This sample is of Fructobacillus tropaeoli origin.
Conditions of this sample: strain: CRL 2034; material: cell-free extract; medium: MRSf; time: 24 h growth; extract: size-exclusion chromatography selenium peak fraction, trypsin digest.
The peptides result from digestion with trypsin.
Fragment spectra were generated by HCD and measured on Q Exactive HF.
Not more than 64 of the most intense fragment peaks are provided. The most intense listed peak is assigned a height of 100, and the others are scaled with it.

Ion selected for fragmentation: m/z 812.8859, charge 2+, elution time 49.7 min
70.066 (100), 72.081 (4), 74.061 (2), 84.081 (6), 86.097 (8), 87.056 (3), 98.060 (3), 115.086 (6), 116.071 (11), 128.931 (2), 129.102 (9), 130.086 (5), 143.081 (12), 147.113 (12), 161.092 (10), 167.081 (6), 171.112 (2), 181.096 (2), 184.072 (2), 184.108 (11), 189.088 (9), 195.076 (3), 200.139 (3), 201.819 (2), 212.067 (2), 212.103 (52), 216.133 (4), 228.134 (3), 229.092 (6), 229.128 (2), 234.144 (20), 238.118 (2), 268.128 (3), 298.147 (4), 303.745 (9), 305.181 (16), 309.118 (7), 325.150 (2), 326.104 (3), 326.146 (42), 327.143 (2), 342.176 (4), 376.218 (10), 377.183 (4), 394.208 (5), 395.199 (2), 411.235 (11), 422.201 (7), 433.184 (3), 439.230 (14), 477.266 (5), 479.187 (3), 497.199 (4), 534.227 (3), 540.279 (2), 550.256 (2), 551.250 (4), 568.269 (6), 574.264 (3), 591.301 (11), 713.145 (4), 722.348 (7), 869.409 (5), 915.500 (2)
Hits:
- STPNNLEFMNTAASK | 0.99
Chemical formula: C68H109N19O25S; Intensity explained: 75%; Measured neutral mass: 1623.757 Da; Order not shown by the fragments: S1-T2, P3-E7, M9-N10
Labelled peaks:
- Imm-P, 70.066
- internal-PN, 212.103
- internal-PNN, 326.146
- y2, 234.144
- y3, 305.181
- internal-PNNL, 439.230
- y1, 147.113
- internal-AA, 143.081
- internal-PN-CO, 184.108
- y4, 376.218
- a2, 161.092
- y1-H2O, 129.102
- b2, 189.088
- Imm-L/I, 86.097
- y7, 722.348
- internal-NN, 229.092
- internal-PNNLE, 568.269
- Imm-K-NH3, 84.081
- internal-AA-CO, 115.086
- y1-NH3, 130.086
- y5, 477.266
- y8, 869.409
- b5-NH3, 497.199
- y2-H2O, 216.133
- internal-NNL, 342.176
- Imm-N, 87.056
- internal-NL-CO, 200.139
- internal-NL, 228.134
- b3-H2O, 268.128
- Imm-T, 74.061